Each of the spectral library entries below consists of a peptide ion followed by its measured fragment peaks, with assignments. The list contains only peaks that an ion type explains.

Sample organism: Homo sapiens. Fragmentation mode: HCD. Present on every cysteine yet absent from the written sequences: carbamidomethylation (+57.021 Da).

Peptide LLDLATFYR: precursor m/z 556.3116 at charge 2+
```text
885.446: 100 <y7+>
199.181: 94 <a2+>
657.336: 42 <y5+>
342.202: 34 <b3+>
227.176: 31 <b2+>
770.422: 27 <y6+>
586.301: 25 <y4+>
120.081: 14 <imm F>
175.119: 11 <y1+>
201.124: 10 <internal LD-CO>
485.246: 5 <y3+>
229.119: 5 <internal LD>
136.076: 3 <imm Y>
```
How sure: 0.99

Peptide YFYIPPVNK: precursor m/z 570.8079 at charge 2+
```text
554.329: 100 <y5+>
283.144: 78 <a2+>
136.076: 57 <imm Y>
311.138: 45 <b2+>
120.081: 21 <imm F>
457.277: 11 <y4+>
249.160: 10 <internal YI-CO>
474.202: 9 <b3+>
667.414: 9 <y6+>
261.155: 6 <y2+>
294.181: 6 <internal PPV>
830.475: 6 <y7+>
408.225: 5 <internal PPVN>
129.102: 4 <y1-H2O+>
277.669: 2 <y5++>
147.113: 2 <y1+>
244.129: 2 <y2-NH3+>
439.266: 2 <y4-H2O+>
197.128: 2 <internal PV>
311.168: 2 <internal PVN>
277.154: 2 <internal YI>
195.112: 1 <internal PP>
130.086: 1 <y1-NH3+>
```
How sure: 0.99